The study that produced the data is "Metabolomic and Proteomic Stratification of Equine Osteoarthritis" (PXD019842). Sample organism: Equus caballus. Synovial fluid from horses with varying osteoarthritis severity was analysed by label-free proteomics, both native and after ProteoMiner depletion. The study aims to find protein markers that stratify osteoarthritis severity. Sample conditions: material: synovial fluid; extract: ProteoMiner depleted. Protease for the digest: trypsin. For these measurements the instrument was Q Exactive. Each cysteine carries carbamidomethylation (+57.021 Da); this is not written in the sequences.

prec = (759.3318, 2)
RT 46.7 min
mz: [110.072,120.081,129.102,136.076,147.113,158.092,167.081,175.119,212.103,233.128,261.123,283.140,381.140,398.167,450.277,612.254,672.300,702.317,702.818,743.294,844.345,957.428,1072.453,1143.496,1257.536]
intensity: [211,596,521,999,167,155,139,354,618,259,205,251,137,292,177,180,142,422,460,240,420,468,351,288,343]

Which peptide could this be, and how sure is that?
YPNADLTMNYCR
Reliability: 99%

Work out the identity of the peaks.
immonium Y: 136.08
int PN: 212.10
y7: 957.43
y6: 844.35
y1: 175.12
y8: 1072.45
y10: 1257.54
int PNAD: 398.17
y9: 1143.50
a2: 233.13
int PNA: 283.14
y5: 743.29
b2: 261.12
y4: 612.25
y1-NH3: 158.09

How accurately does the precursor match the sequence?
theoretical_mz=759.3292; error=+3.4 ppm.

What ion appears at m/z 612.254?
The peak at m/z 612.254 belongs to y4, i.e. the last 4 residues (NYCR), charge 1+.

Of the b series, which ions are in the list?
b2.